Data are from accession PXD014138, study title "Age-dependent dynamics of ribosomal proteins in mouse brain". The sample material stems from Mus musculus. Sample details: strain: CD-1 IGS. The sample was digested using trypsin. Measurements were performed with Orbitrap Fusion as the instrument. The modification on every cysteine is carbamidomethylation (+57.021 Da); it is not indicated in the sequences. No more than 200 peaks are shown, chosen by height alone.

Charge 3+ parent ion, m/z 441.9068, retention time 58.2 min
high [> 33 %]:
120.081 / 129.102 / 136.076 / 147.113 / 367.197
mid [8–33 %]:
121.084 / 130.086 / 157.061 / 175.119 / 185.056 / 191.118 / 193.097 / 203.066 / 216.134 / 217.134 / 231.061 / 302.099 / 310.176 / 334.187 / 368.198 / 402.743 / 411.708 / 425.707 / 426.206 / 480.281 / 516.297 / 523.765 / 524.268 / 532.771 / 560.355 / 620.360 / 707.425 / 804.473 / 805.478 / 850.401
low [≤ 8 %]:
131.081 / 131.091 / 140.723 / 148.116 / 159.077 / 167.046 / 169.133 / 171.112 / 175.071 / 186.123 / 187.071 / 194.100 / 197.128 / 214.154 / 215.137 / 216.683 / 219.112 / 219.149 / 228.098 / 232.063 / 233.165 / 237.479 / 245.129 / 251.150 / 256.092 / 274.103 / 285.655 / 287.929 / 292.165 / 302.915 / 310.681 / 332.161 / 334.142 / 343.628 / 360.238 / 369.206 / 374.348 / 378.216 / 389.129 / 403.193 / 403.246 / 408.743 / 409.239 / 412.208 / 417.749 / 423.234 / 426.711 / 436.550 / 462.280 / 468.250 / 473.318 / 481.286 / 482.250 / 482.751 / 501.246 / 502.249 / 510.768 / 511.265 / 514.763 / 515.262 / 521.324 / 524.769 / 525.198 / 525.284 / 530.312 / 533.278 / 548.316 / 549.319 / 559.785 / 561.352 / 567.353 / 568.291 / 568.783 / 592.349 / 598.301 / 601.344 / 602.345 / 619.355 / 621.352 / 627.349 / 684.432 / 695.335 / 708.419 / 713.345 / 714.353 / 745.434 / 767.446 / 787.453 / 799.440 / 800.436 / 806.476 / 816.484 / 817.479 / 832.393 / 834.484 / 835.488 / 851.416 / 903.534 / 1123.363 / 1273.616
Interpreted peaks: 175.119 [y1 +R], 360.238 [y3 +GK], 473.318 [y4 +I], 560.355 [y5 +S], 707.425 [y6 +F], 804.473 [y7 +P], 402.743 [y7++], 903.534 [y8 +V], 203.066 [b2 +SD], 274.103 [b3 +A], 787.453 [y7-NH3], 185.056 [b2-H2O], 256.092 [b3-H2O], 175.071 [a2], 332.161 [int(PFS)], 334.142 [int(DAF)], 120.081 [immonium F], 121.084 [immonium F M+1], 403.246 [y7++ M+1], 805.478 [y7 M+1], 806.476 [y7 M+2]
Match: SDAFVPFSIGKR
Confidence: 0.99
Alternative assignments: none found
Molecular formula: C61H94N16O17 | Precursor error: +0.2 ppm | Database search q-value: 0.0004 | Source protein: Cytochrome P450 2A4 (Cyp2a4, P15392) | Location: 426-437 | Organism: Mus musculus
Probable co-eluting peptide: DDASKPVHLTAFLGYK [z=4] - 147.113 [y1], 231.061 [b2], 302.099 [b3], 310.176 [y2], 367.197 [y3], 389.129 [b4], 480.281 [y4], 627.349 [y5], 713.345 [b7], 799.440 [y7], 850.401 [b8]